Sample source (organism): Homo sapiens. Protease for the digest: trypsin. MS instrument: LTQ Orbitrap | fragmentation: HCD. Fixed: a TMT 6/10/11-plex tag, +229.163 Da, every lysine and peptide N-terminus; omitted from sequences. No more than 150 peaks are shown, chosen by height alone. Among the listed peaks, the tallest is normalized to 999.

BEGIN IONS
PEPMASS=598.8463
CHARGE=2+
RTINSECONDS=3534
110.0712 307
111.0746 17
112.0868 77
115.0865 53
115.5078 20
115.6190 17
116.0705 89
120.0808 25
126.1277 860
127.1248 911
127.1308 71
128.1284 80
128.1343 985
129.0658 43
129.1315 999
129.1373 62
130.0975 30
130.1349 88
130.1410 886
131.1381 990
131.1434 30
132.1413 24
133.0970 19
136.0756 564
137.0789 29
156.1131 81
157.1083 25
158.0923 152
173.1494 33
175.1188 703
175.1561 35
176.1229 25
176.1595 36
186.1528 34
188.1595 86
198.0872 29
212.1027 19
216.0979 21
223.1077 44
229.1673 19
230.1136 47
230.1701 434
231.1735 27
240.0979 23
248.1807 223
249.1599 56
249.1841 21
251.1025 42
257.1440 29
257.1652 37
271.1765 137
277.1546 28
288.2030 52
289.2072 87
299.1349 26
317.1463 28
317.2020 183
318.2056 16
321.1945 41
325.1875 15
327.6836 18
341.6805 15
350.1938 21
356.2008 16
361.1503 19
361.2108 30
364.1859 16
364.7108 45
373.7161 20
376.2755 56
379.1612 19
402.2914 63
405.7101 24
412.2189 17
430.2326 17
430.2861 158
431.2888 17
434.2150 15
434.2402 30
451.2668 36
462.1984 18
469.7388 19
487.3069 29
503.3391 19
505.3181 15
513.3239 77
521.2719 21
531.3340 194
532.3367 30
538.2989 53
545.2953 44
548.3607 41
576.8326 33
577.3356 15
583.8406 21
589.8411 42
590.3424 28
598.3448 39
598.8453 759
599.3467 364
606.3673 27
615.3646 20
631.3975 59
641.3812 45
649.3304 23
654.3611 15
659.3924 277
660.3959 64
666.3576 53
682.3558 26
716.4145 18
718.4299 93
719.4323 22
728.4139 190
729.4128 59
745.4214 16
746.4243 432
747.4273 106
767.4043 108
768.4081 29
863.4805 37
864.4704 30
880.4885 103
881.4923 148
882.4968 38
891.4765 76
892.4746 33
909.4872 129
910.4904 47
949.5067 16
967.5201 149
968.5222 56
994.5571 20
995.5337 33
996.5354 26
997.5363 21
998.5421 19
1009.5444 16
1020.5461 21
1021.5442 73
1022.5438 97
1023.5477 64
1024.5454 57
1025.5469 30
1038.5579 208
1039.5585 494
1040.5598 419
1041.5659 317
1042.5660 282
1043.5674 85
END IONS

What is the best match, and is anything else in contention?
SLTQSYLR, probability 0.99

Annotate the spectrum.
129.13 (reporter) | 131.14 (reporter) | 128.13 (reporter) | 127.12 (reporter) | 130.14 (reporter) | 126.13 (reporter) | 598.85 (parent++) | 175.12 (y1) | 136.08 (imm. Y) | 230.17 (whole tag) | 746.42 (b5) | 599.35 (parent++ iso1) | 659.39 (b4) | 531.33 (b3) | 728.41 (b5-H2O) | 317.20 (b1) | 430.29 (b2) | 158.09 (y1-NH3) | 881.49 (a6) | 271.18 (y2-NH3) | 909.49 (b6) | 767.40 (y6) | 747.43 (b5 iso1) | 880.49 (y7) | 718.43 (a5) | 130.13 (reporter) | 289.21 (a1) | 128.13 (reporter) | 112.09 (imm. R-NH3) | 513.32 (b3-H2O) | 891.48 (b6-H2O) | 127.13 (reporter) | 660.40 (b4 iso1) | 402.29 (a2) | 129.14 (reporter) | 631.40 (a4) | 729.41 (b5-H2O iso1) | 249.16 (int. YL-CO) | 666.36 (y5) | 538.30 (y4) | 288.20 (y2) | 910.49 (b6 iso1) | 230.11 (int. TQ) | 641.38 (b4-H2O) | 223.11 (int. SY-CO) | 589.84 (parent-H2O++) | 251.10 (int. SY) | 882.50 (a6 iso1) | 451.27 (y3) | 892.47 (b6-H2O iso1) | 434.24 (y3-NH3) | 131.14 (reporter) | 532.34 (b3 iso1) | 137.08 (imm. Y iso1) | 198.09 (int. QS-H2O) | 768.41 (y6 iso1) | 317.15 (int. TQS) | 277.15 (int. YL) | 590.34 (parent-H2O++ iso1) | 231.17 (whole tag iso1) | 299.13 (int. TQS-H2O) | 176.12 (y1 iso1) | 157.11 (y1-H2O) | 132.14 (reporter iso1) | 649.33 (y5-NH3) | 719.43 (a5 iso1) | 216.10 (int. QS) | 521.27 (y4-NH3) | 503.34 (a3) | 212.10 (int. TQ-H2O) | 361.15 (int. QSY-H2O) | 379.16 (int. QSY) | 430.23 (int. LTQS) | 431.29 (b2 iso1) | 364.19 (int. SYL) | 318.21 (b1 iso1)

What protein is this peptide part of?
Nuclear pore complex protein Nup98-Nup96 (NUP98, P52948), residues 1803 to 1810.

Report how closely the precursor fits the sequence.
The calculated m/z is 598.8455, so the error is +1.4 ppm.

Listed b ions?
b1, b2, b3, b4, b5 and b6.

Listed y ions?
y1, y2, y3, y4, y5, y6 and y7.